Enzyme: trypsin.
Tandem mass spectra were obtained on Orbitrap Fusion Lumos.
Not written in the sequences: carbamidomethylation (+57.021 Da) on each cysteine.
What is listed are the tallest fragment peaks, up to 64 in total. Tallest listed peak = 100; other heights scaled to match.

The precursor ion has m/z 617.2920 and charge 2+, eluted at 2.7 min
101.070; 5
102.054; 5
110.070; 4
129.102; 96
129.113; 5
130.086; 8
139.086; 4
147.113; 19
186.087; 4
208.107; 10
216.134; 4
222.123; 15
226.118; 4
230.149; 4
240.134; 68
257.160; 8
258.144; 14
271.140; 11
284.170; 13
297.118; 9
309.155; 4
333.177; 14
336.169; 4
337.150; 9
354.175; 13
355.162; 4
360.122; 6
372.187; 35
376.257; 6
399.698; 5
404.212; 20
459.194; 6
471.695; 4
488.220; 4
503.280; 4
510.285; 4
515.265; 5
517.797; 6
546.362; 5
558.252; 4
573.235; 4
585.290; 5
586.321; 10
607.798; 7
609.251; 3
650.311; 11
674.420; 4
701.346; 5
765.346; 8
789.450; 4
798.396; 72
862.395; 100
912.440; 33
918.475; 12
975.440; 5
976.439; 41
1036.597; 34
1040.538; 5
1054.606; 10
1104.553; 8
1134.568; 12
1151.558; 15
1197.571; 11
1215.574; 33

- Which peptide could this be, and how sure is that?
  1. EKNPDM(ox)VAGEK, 99%

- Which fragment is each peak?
  y8	862.395
y1-H2O	129.102
y8-CH4SO	798.396
b2-H2O	240.134
y9	976.439
b3	372.187
y9-CH4SO	912.440
y4	404.212
y1	147.113
b2	258.144
y3	333.177
b3-H2O	354.175
y6	650.311
y6-CH4SO	586.321
y7	765.346
y1-NH3	130.086
internal PDM(ox)	360.122
internal PDM(ox)V	459.194
y10-CH4SO	1040.538
y7-CH4SO	701.346
parent-CH4SO²⁺	585.290
a1	102.054
a2	230.149
y5	503.280
b3-NH3	355.162

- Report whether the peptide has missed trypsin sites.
  No cut occurred after K2, so the count is 1.

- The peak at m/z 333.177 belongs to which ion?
  mz=333.177; ion=y3; description=the last 3 residues (GEK), charge 1+

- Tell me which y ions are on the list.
  y1, y3, y4, y5, y6, y7, y8 and y9.

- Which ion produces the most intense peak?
  The peak at m/z 862.395 is the ion y8, which here means the last 8 residues (PDMVAGEK), charge 1+.